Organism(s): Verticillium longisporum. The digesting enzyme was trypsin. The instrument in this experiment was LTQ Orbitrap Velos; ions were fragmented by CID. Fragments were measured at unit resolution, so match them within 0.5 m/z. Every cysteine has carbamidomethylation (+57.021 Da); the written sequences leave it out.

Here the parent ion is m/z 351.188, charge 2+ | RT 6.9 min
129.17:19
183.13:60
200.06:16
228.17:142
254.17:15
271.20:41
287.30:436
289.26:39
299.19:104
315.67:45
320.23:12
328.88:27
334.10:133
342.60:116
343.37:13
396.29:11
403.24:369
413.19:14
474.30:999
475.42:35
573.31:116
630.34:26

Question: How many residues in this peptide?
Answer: Peptide length = 7 residues.

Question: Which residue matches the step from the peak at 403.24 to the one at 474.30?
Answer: Taking the difference yields 71.06, in agreement with alanine (A), residue mass 71.04.

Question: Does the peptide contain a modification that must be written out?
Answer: Nope.

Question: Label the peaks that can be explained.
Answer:
289.26 y2
403.24 y3
474.30 y4
573.31 y5
287.30 y5^2
630.34 y6
315.67 y6^2
228.17 b3
299.19 b4
475.42 y4 iso1

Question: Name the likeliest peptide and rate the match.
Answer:
1. AGVANNR (99%)

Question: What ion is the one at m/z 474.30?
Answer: Identity of m/z 474.30: y4 - the last 4 residues (ANNR), charge 1+.

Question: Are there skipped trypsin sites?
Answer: The peptide contains none.

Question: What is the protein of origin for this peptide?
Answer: Peptidoglycan-N-acetylglucosamine deacetylase like protein (HYQ45_001952, A0A8I3AWS4), residues 190 to 196; number of other genes with the same peptide: 3.